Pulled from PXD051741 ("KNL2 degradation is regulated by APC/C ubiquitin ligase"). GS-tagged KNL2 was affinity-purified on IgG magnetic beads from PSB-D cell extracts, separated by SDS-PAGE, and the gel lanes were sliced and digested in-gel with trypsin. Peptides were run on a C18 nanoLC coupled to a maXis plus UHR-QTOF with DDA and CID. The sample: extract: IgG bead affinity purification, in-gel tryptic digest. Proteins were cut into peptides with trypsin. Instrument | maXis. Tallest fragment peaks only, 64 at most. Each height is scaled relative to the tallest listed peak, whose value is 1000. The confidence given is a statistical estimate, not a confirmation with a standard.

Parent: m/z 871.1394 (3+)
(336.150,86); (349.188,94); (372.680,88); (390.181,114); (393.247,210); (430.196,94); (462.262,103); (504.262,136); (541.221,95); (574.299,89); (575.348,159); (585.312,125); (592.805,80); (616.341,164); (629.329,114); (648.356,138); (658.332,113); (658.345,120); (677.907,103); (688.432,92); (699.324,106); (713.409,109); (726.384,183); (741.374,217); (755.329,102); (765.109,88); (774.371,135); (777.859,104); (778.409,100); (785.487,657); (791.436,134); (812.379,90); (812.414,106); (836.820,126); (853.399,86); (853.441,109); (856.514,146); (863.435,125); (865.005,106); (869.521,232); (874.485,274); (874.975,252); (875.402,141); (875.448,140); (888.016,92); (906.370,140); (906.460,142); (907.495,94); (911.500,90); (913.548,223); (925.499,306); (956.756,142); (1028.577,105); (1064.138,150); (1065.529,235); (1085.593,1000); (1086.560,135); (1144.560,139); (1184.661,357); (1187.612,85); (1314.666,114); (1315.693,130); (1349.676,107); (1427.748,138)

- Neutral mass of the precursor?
  Neutral mass: 2610.396 Da; formula: (m/z − 1.00728) × 3.

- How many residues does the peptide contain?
  The peptide has 26 residues.

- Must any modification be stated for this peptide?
  No, there is none to report.

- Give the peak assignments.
  1085.593 -> y11; 785.487 -> y7; 1184.661 -> y12; 925.499 -> b9; 913.548 -> y9; 741.374 -> b7; 393.247 -> y7++; 575.348 -> y5; 856.514 -> y8; 1427.748 -> b14; 1314.666 -> b13; 713.409 -> y15++; 812.414 -> b8; 1028.577 -> y10; 462.262 -> y4; 907.495 -> b9-H2O; 349.188 -> y3; 688.432 -> y6

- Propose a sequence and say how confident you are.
  LSPDTVQAINFAGLVGDGAPLIISSR
Est. probability: 0.99

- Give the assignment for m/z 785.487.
  Ion: y7. m/z: 785.487. Corresponds to the last 7 residues (PLIISSR), charge 1+.

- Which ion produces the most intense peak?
  The peak at m/z 1085.593 belongs to y11, i.e. the last 11 residues (GDGAPLIISSR), charge 1+.

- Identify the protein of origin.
  Syndetin (At2g27900, A0A178VVF6), residues 612 to 637; it is shared, with other genes numbering 2.